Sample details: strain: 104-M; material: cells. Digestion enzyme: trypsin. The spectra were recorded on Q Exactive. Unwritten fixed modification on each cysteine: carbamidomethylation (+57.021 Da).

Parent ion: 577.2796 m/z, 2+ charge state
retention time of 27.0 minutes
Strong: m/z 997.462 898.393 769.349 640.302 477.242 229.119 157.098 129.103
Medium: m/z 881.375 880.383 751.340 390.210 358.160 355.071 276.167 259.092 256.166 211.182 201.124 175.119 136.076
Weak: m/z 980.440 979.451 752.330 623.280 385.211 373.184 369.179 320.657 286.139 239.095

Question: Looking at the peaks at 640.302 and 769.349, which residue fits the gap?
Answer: The observed gap, 129.047, agrees with the residue mass of glutamate (E), 129.043.

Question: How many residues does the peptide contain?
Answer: It has 10 residues.

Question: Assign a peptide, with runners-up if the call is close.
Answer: GVVEEYSNTR
Reliability: almost certain, 99%

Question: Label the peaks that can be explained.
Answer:
898.393: y7
769.349: y6
640.302: y5
129.103: a2
997.462: y8
477.242: y4
229.119: int VE
157.098: b2
201.124: int VE-CO
880.383: y7-H2O
256.166: b3
751.340: y6-H2O
175.119: y1
136.076: imm Y
390.210: y3
259.092: int EE
358.160: int VEE
276.167: y2
623.280: y5-NH3
752.330: y6-NH3
320.657: y5++
373.184: y3-NH3
385.211: b4
980.440: y8-NH3

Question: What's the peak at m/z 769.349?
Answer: The signal at m/z 769.349 corresponds to y6, namely the last 6 residues (EYSNTR), charge 1+.

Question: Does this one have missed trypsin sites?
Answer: No missed cleavages.